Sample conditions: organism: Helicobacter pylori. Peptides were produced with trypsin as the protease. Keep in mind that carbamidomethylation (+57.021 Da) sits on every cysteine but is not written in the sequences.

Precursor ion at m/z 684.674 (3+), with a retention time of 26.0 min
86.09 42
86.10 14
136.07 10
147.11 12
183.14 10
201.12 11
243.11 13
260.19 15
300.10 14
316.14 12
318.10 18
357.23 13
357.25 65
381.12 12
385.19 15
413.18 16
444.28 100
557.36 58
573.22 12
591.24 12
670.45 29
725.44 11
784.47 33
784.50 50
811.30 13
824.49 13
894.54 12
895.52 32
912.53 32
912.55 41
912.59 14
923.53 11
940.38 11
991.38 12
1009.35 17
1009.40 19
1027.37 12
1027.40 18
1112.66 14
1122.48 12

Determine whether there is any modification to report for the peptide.
No, nothing to report.

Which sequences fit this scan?
EGMLCGYESIQNLLSPLK, 99%

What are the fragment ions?
243.11 (int QN), 300.10 (b3-H2O), 357.25 (y3), 381.12 (int CGY), 413.18 (b4-H2O), 444.28 (y4), 557.36 (y5), 573.22 (b5-H2O), 670.45 (y6), 784.50 (y7), 811.30 (b7), 894.54 (y8-H2O), 895.52 (y8-NH3), 912.55 (y8), 1027.40 (b9), 1112.66 (y10), 1122.48 (b10-H2O)